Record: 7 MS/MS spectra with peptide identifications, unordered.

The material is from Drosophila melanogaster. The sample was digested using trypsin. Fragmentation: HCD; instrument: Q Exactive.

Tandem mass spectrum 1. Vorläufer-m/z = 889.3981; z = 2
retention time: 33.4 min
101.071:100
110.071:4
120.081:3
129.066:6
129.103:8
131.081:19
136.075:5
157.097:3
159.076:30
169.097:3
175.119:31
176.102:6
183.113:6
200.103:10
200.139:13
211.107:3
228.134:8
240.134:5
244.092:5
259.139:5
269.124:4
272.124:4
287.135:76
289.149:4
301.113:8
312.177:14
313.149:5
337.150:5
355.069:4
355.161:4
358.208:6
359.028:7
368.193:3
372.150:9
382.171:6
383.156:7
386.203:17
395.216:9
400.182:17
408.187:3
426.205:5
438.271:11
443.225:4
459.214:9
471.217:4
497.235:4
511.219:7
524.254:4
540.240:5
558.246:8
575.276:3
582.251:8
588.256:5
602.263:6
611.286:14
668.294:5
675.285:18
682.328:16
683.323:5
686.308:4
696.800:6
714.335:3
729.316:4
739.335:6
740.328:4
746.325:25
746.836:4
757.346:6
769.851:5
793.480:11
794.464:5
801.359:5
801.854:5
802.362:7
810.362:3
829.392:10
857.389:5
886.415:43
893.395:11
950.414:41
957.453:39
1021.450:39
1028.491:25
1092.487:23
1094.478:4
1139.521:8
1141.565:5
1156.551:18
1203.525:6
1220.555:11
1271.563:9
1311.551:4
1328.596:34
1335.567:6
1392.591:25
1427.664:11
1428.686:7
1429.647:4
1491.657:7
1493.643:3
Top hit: SAQVGDQAAGFASEM[Oxidation]HR [very high]
Modified residues: oxidation on M15; Formula: C72H112N24O27S; Backbone bonds with an ion: 15 of 16; Measured neutral mass: 1776.782 Da
What each peak is:
m/z 175.119: y1
m/z 312.177: y2
m/z 459.214: y3
m/z 588.256: y4
m/z 675.285: y5
m/z 746.325: y6
m/z 893.395: y7
m/z 950.414: y8
m/z 1021.450: y9
m/z 1092.487: y10
m/z 1220.555: y11
m/z 1335.567: y12
m/z 668.294: y12^2
m/z 1392.591: y13
m/z 696.800: y13^2
m/z 1491.657: y14
m/z 810.362: y15^2
m/z 159.076: b2
m/z 287.135: b3
m/z 386.203: b4
m/z 443.225: b5
m/z 558.246: b6
m/z 686.308: b7
m/z 757.346: b8
m/z 395.216: y3-CH4SO
m/z 524.254: y4-CH4SO
m/z 611.286: y5-CH4SO
m/z 682.328: y6-CH4SO
m/z 829.392: y7-CH4SO
m/z 886.415: y8-CH4SO
m/z 957.453: y9-CH4SO
m/z 1028.491: y10-CH4SO
m/z 1156.551: y11-CH4SO
m/z 1203.525: y11-NH3
m/z 602.263: y11-NH3^2
m/z 1328.596: y13-CH4SO
m/z 1427.664: y14-CH4SO
m/z 801.359: y15-H2O^2
m/z 801.854: y15-NH3^2
m/z 269.124: b3-H2O
m/z 368.193: b4-H2O
m/z 540.240: b6-H2O
m/z 739.335: b8-H2O
m/z 740.328: b8-NH3
m/z 131.081: a2
m/z 259.139: a3
m/z 358.208: a4
m/z 129.066: AG internal
m/z 129.103: VG-CO internal
m/z 157.097: VG internal
m/z 200.103: AQ internal
m/z 200.139: QV-CO internal
m/z 228.134: QV internal
m/z 244.092: DQ internal
m/z 272.124: VGD internal
m/z 301.113: GDQ internal
m/z 372.150: GDQA internal
m/z 400.182: QVGD internal
m/z 101.071: imm Q
m/z 110.071: imm H
m/z 120.081: imm F
m/z 802.362: y15-NH3^2 isotope

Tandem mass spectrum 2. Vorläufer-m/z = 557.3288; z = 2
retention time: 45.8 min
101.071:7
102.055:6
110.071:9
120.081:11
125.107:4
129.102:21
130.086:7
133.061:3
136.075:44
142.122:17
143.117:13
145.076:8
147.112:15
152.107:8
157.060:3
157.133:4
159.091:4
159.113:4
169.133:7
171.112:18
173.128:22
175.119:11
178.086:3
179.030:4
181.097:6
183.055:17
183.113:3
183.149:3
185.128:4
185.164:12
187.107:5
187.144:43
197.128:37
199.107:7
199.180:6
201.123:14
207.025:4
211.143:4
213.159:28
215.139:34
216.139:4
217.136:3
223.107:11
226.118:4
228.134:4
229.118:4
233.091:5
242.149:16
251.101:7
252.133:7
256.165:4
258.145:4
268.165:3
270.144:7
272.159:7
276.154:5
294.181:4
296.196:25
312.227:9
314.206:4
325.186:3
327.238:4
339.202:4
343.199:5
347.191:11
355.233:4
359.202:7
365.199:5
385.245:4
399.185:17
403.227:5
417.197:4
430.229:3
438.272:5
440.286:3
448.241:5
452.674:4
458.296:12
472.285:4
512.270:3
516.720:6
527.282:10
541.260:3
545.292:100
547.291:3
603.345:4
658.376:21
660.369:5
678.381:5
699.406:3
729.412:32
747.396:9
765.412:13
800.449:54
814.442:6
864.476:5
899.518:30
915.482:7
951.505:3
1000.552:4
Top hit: LTVAALPTAEK [very high]
Modified residues: none; Formula: C50H88N12O16; Backbone bonds with an ion: 9 of 10; Measured neutral mass: 1112.643 Da
What each peak is:
m/z 147.112: y1
m/z 276.154: y2
m/z 347.191: y3
m/z 448.241: y4
m/z 545.292: y5
m/z 658.376: y6
m/z 729.412: y7
m/z 800.449: y8
m/z 899.518: y9
m/z 215.139: b2
m/z 314.206: b3
m/z 385.245: b4
m/z 129.102: y1-H2O
m/z 130.086: y1-NH3
m/z 258.145: y2-H2O
m/z 430.229: y4-H2O
m/z 527.282: y5-H2O
m/z 197.128: b2-H2O
m/z 296.196: b3-H2O
m/z 438.272: b5-H2O
m/z 187.144: a2
m/z 143.117: VA-CO internal
m/z 157.133: AL-CO internal
m/z 171.112: VA internal
m/z 173.128: TV-CO internal
m/z 181.097: PT-H2O internal
m/z 183.113: TV-H2O internal
m/z 183.149: LP-CO internal
m/z 185.128: AL internal
m/z 199.107: PT internal
m/z 201.123: TV internal
m/z 211.143: LP internal
m/z 242.149: VAA internal
m/z 252.133: PTA-H2O internal
m/z 256.165: AAL internal
m/z 270.144: PTA internal
m/z 272.159: TVA internal
m/z 343.199: TVAA internal
m/z 355.233: VAAL internal
m/z 399.185: PTAE internal
m/z 102.055: imm E

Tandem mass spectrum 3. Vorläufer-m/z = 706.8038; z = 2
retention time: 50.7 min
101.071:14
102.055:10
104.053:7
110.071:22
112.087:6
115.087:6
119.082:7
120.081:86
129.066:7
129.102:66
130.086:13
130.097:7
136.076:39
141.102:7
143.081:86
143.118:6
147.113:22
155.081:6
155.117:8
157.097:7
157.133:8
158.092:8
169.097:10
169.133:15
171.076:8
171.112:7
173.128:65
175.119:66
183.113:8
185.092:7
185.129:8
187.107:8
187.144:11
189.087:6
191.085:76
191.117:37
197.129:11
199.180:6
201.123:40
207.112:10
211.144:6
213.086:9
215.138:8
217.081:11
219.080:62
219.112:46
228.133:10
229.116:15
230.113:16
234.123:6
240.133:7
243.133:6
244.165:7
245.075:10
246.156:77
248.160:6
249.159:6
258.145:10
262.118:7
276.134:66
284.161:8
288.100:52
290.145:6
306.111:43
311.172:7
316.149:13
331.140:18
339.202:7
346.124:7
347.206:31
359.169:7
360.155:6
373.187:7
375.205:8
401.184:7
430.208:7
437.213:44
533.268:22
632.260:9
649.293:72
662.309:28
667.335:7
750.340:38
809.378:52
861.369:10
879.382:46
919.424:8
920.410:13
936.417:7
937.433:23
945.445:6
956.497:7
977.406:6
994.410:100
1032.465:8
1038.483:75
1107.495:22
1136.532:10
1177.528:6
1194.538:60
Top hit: SMSIDETPDFDR [very high]
Modified residues: none; Formula: C58H89N15O24S; Backbone bonds with an ion: 10 of 11; Measured neutral mass: 1411.593 Da
What each peak is:
m/z 175.119: y1
m/z 290.145: y2
m/z 437.213: y3
m/z 649.293: y5
m/z 750.340: y6
m/z 879.382: y7
m/z 994.410: y8
m/z 1107.495: y9
m/z 219.080: b2
m/z 306.111: b3
m/z 861.369: b8
m/z 158.092: y1-NH3
m/z 288.100: b3-H2O
m/z 401.184: b4-H2O
m/z 191.085: a2
m/z 316.149: SID internal
m/z 346.124: DET internal
m/z 360.155: PDF internal
m/z 102.055: imm E
m/z 104.053: imm M
m/z 112.087: imm R-NH3
m/z 120.081: imm F

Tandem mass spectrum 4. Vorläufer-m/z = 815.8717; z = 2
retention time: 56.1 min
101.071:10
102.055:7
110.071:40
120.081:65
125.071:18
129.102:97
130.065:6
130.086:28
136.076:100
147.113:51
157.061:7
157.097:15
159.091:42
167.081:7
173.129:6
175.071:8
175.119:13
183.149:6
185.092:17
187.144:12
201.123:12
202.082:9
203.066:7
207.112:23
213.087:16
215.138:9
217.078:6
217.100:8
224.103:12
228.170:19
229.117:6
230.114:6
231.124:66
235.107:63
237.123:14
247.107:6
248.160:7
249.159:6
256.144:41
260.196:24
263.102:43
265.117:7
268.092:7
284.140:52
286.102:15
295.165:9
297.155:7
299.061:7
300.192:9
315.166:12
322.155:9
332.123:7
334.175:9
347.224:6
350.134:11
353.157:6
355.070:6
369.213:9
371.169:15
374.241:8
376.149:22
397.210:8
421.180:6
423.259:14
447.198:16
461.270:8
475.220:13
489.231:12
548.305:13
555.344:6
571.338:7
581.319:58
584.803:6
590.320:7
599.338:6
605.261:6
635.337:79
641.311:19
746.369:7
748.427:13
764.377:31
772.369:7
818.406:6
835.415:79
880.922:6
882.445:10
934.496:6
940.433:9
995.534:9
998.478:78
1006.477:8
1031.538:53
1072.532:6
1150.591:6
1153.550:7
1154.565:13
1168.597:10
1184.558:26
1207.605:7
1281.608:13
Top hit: FDSPWYAESSSNIK [very high]
Modified residues: none; Formula: C74H103N17O25; Backbone bonds with an ion: 12 of 13; Measured neutral mass: 1629.729 Da
What each peak is:
m/z 147.113: y1
m/z 260.196: y2
m/z 374.241: y3
m/z 461.270: y4
m/z 548.305: y5
m/z 635.337: y6
m/z 764.377: y7
m/z 835.415: y8
m/z 998.478: y9
m/z 1184.558: y10
m/z 1281.608: y11
m/z 641.311: y11^2
m/z 263.102: b2
m/z 350.134: b3
m/z 129.102: y1-H2O
m/z 130.086: y1-NH3
m/z 746.369: y7-H2O
m/z 332.123: b3-H2O
m/z 235.107: a2
m/z 157.061: SS-H2O internal
m/z 157.097: SP-CO internal
m/z 167.081: SP-H2O internal
m/z 175.071: SS internal
m/z 185.092: SP internal
m/z 202.082: SN internal
m/z 203.066: DS internal
m/z 256.144: PW-CO internal
m/z 284.140: PW internal
m/z 297.155: SNI-H2O internal
m/z 315.166: SNI internal
m/z 371.169: SPW internal
m/z 376.149: SSSN internal
m/z 102.055: imm E
m/z 120.081: imm F
m/z 136.076: imm Y
m/z 159.091: imm W

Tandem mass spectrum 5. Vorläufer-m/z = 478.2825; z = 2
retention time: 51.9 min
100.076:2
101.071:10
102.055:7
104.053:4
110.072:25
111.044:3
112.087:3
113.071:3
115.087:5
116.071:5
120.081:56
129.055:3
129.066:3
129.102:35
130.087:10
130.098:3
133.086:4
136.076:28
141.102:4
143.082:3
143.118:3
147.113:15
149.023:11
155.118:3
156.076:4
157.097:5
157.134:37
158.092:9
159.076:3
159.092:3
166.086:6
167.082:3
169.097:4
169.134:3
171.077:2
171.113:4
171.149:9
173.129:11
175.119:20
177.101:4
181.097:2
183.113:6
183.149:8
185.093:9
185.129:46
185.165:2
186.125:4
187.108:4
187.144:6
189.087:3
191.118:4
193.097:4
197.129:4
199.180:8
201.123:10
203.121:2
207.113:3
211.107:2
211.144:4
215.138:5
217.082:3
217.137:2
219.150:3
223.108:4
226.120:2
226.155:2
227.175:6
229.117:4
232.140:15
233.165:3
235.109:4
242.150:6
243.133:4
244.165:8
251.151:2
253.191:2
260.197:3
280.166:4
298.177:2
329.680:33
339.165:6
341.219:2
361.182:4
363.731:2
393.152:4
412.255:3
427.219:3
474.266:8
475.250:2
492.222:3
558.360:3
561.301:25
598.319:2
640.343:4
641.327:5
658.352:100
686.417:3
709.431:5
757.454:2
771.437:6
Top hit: ALIPSLEGR [very high]
Modified residues: none; Formula: C42H74N12O13; Backbone bonds with an ion: 7 of 8; Measured neutral mass: 954.550 Da
What each peak is:
m/z 175.119: y1
m/z 232.140: y2
m/z 361.182: y3
m/z 474.266: y4
m/z 561.301: y5
m/z 658.352: y6
m/z 329.680: y6^2
m/z 771.437: y7
m/z 185.129: b2
m/z 158.092: y1-NH3
m/z 640.343: y6-H2O
m/z 641.327: y6-NH3
m/z 157.134: a2
m/z 280.166: IPS-H2O internal
m/z 298.177: IPS internal
m/z 427.219: PSLE internal
m/z 102.055: imm E
m/z 112.087: imm R-NH3

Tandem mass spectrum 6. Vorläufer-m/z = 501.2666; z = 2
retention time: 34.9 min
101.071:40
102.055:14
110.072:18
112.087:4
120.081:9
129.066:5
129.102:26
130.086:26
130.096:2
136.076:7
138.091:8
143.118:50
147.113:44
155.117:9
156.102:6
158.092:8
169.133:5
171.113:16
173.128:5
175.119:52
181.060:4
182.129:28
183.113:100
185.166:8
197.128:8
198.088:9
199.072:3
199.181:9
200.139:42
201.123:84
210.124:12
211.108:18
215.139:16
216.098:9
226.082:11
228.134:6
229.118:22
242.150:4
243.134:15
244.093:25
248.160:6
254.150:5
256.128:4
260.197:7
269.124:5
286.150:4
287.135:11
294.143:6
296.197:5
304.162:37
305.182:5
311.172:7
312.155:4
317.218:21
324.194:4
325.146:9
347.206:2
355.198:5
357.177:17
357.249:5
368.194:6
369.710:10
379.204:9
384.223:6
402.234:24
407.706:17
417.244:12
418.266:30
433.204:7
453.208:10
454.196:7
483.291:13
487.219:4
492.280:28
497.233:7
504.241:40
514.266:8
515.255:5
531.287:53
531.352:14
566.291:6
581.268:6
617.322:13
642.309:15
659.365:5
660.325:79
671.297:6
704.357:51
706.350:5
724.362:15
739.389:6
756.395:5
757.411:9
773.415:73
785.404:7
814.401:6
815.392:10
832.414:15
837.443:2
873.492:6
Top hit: EVIENIER [very high]
Modified residues: none; Formula: C42H72N12O16; Backbone bonds with an ion: 6 of 7; Measured neutral mass: 1000.519 Da
What each peak is:
m/z 175.119: y1
m/z 304.162: y2
m/z 417.244: y3
m/z 531.287: y4
m/z 660.325: y5
m/z 773.415: y6
m/z 229.118: b2
m/z 158.092: y1-NH3
m/z 286.150: y2-H2O
m/z 287.135: y2-NH3
m/z 514.266: y4-NH3
m/z 756.395: y6-NH3
m/z 211.108: b2-H2O
m/z 324.194: b3-H2O
m/z 102.055: a1
m/z 201.123: a2
m/z 357.177: IEN internal
m/z 112.087: imm R-NH3

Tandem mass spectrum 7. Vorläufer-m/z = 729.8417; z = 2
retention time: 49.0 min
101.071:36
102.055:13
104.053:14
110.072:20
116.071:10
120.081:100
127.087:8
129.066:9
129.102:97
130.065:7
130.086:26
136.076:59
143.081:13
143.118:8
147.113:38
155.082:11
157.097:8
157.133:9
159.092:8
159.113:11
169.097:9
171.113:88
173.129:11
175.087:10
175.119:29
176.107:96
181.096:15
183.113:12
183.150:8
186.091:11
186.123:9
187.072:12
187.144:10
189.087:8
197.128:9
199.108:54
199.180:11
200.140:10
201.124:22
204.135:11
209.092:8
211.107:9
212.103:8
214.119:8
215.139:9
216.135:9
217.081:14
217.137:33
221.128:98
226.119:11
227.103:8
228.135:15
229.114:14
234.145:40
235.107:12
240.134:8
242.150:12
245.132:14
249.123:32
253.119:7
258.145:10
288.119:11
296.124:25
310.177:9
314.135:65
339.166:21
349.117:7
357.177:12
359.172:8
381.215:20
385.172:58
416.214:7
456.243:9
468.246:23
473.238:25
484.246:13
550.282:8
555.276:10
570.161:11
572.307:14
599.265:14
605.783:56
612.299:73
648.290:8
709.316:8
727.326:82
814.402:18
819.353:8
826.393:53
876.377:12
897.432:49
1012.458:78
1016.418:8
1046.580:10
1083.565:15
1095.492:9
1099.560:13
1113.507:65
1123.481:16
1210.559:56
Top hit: FTPTDAVDGSSFSK [very high]
Modified residues: none; Formula: C64H95N15O24; Backbone bonds with an ion: 12 of 13; Measured neutral mass: 1457.669 Da
What each peak is:
m/z 147.113: y1
m/z 234.145: y2
m/z 381.215: y3
m/z 468.246: y4
m/z 555.276: y5
m/z 612.299: y6
m/z 727.326: y7
m/z 826.393: y8
m/z 897.432: y9
m/z 1012.458: y10
m/z 1113.507: y11
m/z 1210.559: y12
m/z 605.783: y12^2
m/z 249.123: b2
m/z 129.102: y1-H2O
m/z 130.086: y1-NH3
m/z 216.135: y2-H2O
m/z 709.316: y7-H2O
m/z 1095.492: y11-H2O
m/z 221.128: a2
m/z 288.119: TDA internal
m/z 296.124: PTD-H2O internal
m/z 314.135: PTD internal
m/z 385.172: PTDA internal
m/z 599.265: PTDAVD internal
m/z 120.081: imm F